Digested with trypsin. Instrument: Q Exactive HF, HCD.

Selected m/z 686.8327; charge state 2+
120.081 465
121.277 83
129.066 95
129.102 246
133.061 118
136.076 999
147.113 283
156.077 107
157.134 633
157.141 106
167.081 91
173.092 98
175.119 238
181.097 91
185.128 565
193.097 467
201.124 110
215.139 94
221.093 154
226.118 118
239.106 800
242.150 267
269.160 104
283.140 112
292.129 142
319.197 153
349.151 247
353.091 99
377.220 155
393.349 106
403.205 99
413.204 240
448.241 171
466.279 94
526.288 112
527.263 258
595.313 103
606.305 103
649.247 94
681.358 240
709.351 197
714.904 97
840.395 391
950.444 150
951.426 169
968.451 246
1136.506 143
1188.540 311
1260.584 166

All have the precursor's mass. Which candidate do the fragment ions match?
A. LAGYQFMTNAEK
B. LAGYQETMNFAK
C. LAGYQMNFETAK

C (LAGYQMNFETAK). b and y ions that find a matching peak: 6 for A, 6 for B and 10 for C.

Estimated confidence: 99%
Peak labels:
120.081	imm(F)
129.066	int. AG
129.102	y1-H2O
136.076	imm(Y)
147.113	y1
157.134	a2
173.092	int. TA
185.128	b2
193.097	int. GY-CO
201.124	y2-NH3
221.093	int. GY
242.150	b3
292.129	int. YQ
319.197	y3
349.151	int. GYQ
448.241	y4
595.313	y5
709.351	y6
840.395	y7
950.444	y8-H2O
951.426	y8-NH3
968.451	y8
1188.540	y10